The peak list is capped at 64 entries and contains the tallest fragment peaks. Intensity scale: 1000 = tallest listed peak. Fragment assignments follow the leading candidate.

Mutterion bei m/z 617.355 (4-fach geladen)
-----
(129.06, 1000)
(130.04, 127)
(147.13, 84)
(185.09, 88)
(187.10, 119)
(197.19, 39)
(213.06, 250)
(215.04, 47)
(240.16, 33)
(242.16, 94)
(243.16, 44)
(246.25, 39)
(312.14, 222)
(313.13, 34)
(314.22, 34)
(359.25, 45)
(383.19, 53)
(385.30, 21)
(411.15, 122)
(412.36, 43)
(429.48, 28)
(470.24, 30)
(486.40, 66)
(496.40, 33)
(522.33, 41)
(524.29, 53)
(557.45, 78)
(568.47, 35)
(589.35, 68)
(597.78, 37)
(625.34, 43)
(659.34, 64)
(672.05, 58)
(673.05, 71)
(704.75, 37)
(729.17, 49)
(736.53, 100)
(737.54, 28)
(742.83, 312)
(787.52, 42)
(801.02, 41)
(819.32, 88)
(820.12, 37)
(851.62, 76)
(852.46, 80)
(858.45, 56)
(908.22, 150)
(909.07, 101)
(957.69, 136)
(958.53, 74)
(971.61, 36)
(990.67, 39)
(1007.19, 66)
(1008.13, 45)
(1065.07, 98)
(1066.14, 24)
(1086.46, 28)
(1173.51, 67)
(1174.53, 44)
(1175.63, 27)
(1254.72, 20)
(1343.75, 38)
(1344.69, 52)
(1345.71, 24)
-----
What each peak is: y1-18 at 129.06; y1 at 147.13; b2 at 242.16; y2 at 246.25; y3 at 359.25; b7^2 at 383.19; y8^2 at 486.40; y4 at 522.33; y5 at 659.34; y13^2 at 736.53; y20^3 at 742.83; y6 at 787.52; y14^2 at 801.02; y15^2 at 851.62; y7 at 858.45; y16^2 at 908.22; y17^2 at 957.69; y8 at 971.61; y18^2 at 1007.19; y19^2 at 1065.07; y9 at 1086.46; y10 at 1173.51; y10 iso1 at 1174.53; y12 at 1343.75
Match: LKPDVVITEKGISDLAQHYLVK (prob. 0.99)
PTMs: none
Molecular formula: C113H188N28O33
Calculated mass: 2465.3894 Da
Share of listed intensity explained: 53%
Backbone bonds with an ion: 19 of 21
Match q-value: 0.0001
Observed mass: 2465.391 Da
Order not shown by the fragments: L1-K2, G11-I12

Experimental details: Origin (species): Xenopus laevis. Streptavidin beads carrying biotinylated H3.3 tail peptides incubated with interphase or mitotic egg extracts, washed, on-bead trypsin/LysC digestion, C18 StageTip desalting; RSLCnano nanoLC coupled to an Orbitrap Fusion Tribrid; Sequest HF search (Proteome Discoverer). The sample: material: egg extract; extract: biotinylated H3.3 N-terminal tail peptide pull-down, streptavidin beads. Digestion protease: trypsin. Which fragmentation method? HCD. Low-resolution MS/MS; allow 0.5 m/z on fragment masses.